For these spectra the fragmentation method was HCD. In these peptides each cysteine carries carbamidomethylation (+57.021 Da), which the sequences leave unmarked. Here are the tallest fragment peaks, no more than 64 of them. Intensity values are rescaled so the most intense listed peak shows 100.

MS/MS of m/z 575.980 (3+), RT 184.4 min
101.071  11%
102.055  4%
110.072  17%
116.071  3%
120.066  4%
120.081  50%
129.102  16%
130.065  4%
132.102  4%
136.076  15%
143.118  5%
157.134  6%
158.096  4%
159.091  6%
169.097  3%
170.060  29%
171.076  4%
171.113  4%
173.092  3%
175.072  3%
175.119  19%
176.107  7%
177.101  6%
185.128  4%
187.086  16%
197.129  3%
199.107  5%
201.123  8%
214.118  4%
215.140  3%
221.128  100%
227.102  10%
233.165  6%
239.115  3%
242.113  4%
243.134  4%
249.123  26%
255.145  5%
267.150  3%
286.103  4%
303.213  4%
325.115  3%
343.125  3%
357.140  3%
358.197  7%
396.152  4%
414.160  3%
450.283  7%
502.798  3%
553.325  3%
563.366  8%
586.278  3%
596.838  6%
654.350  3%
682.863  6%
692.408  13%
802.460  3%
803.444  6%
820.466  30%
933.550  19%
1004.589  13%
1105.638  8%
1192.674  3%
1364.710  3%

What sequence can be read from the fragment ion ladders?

For precursor m/z 575.980 and charge 3+: neutral mass 1724.918 Da.

From a start of water plus a proton (19.018), the y ions read from the C-terminal end:
y1 175.119: +156.101 = R
y2 303.213: +128.094 = K
y3 450.283: +147.070 = F
y4 563.366: +113.083 = L/I
y5 692.408: +129.042 = E
y6 820.466: +128.058 = Q
y7 933.550: +113.084 = L/I
y8 1004.589: +71.039 = A
y9 1105.638: +101.049 = T
y10 1192.674: +87.036 = S
y12 1364.710: +172.036 = a gap that may be D + G (this step gives no order)
Delta (MH+ - last y): 361.22 = unidentified residues

So far the sequence reads <gap 361.22><gap 172.036>STALQELFKR, with masses in place of the unread parts. I and L are not distinguished.

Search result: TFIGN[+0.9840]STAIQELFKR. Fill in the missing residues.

361.22 Da is TFI, whose residues add up to 361.200.
172.036 Da is GN[+0.9840], whose residues add up to 172.048.
Total: 1724.910 Da calculated, 1724.918 Da from the precursor.

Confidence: 99%
Annotated peaks:
ion	m/z
y1	175.12
y2	303.21
y3	450.28
y4	563.37
y5	692.41
y6	820.47
y7	933.55
y8	1004.59
y8++	502.80
y9	1105.64
y9++	553.33
y10	1192.67
y10++	596.84
y11++	654.35
y12	1364.71
y12++	682.86
b2	249.12
y6-H2O	802.46
y6-NH3	803.44
a2	221.13
int. IG-CO	143.12
int. AI-CO	157.13
int. IG	171.11
int. TA	173.09
int. AI	185.13
int. EL-CO	215.14
int. EL	243.13
imm(Q)	101.07
imm(E)	102.06
imm(F)	120.08